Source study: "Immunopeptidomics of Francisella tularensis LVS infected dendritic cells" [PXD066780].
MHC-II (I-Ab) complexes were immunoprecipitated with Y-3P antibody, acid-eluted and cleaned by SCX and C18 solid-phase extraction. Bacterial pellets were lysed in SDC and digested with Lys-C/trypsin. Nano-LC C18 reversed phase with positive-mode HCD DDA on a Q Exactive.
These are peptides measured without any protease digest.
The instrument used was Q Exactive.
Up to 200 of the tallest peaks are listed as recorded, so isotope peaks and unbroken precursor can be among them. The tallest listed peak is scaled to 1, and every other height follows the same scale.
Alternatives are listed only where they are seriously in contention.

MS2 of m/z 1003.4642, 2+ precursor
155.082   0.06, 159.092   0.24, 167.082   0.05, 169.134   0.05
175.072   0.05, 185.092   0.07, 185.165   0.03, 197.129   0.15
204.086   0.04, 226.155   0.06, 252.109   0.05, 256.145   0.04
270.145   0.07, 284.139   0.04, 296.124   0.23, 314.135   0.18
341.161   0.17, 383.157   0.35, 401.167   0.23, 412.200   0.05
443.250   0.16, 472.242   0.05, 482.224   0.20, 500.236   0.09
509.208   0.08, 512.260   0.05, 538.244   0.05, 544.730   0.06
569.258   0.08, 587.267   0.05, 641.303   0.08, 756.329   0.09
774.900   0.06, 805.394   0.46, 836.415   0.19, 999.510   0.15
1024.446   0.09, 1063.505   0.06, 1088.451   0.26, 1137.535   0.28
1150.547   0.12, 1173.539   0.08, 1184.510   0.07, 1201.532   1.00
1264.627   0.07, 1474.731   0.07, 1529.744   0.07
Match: HNLFEDNM[Oxidation]ALPSESVSSL
Probability correct: 0.90
Mods: oxidation on M8 | Chemical formula: C85H132N22O32S | Monoisotopic mass: 2004.9099 Da | Precursor mass error: +2.0 ppm | Intensity explained: 53% | Protein match: Protein Niban 1 (Niban1, Q3UW53) | Species: Mus musculus | Order not fixed by the main ion series: H1-N2, L3-F4, N7-A9, P11-L18
Interpreted peaks:
- b2, 252.109
- int(PSE-H2O), 296.124
- int(PSE), 314.135
- int(PSES), 401.167
- int(PSESV), 500.236
- b4, 512.260
- b9(2+), 544.730
- int(PSESVS), 587.267
- b5, 641.303
- b6, 756.329
- y8, 805.394
- b9-CH4SO, 1024.446
- b9, 1088.451
- b10-CH4SO, 1137.535
- a10, 1173.539
- b10-NH3, 1184.510
- b10, 1201.532